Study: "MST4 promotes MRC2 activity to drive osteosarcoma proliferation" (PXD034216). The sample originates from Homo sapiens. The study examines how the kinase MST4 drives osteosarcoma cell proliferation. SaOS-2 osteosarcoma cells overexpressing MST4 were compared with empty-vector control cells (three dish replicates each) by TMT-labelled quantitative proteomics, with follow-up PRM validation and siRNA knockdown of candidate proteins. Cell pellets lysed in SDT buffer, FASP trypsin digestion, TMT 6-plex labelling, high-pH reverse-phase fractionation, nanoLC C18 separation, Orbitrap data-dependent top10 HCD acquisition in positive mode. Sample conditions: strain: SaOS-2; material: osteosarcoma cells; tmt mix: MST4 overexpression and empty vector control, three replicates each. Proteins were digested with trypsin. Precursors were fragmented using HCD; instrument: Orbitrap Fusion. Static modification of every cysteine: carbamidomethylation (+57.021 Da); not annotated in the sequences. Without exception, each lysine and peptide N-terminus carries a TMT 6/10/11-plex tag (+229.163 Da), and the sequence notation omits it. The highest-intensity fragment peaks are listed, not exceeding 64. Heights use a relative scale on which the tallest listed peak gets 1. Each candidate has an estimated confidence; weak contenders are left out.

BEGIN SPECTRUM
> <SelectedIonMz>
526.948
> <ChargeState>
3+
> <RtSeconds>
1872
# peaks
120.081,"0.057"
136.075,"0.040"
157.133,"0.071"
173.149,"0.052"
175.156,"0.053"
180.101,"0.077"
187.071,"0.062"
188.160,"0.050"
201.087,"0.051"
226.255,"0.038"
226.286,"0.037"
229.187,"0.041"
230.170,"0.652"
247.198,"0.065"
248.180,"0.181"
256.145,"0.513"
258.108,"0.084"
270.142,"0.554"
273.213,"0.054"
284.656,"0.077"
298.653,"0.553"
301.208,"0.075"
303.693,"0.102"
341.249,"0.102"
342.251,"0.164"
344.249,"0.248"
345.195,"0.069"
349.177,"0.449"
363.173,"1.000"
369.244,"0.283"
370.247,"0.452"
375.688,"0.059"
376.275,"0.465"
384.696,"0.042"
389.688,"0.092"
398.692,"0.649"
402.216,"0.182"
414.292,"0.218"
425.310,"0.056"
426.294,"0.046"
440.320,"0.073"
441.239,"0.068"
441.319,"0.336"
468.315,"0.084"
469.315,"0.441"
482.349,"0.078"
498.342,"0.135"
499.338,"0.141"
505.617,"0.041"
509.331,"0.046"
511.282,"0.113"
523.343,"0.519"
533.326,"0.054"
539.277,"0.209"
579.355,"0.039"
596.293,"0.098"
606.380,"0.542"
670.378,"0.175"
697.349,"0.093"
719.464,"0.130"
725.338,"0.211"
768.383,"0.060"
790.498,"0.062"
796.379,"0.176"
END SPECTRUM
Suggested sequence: DGHGEAIM[+15.9949]FK
Posterior probability: 99%
Formula: C64[13C]8H113N15[15N]2O20S
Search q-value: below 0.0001
Taxon: Homo sapiens
Stretches of unproven order: none
Peak assignments: 120.081 is F immonium | 187.071 is int. GE | 201.087 is int. EA | 230.170 is intact tag | 258.108 is int. GEA | 270.142 is b3^2 | 298.653 is b4^2 | 345.195 is b1 | 363.173 is b5^2 | 376.275 is y1 | 389.688 is b6-H2O^2 | 398.692 is b6^2 | 402.216 is b2 | 505.617 is precursor-CH4SO^3 | 511.282 is a3 | 523.343 is y2 | 539.277 is b3 | 596.293 is b4 | 606.380 is y3-CH4SO | 670.378 is y3 | 697.349 is a5 | 719.464 is y4-CH4SO | 725.338 is b5 | 768.383 is a6 | 790.498 is y5-CH4SO | 796.379 is b6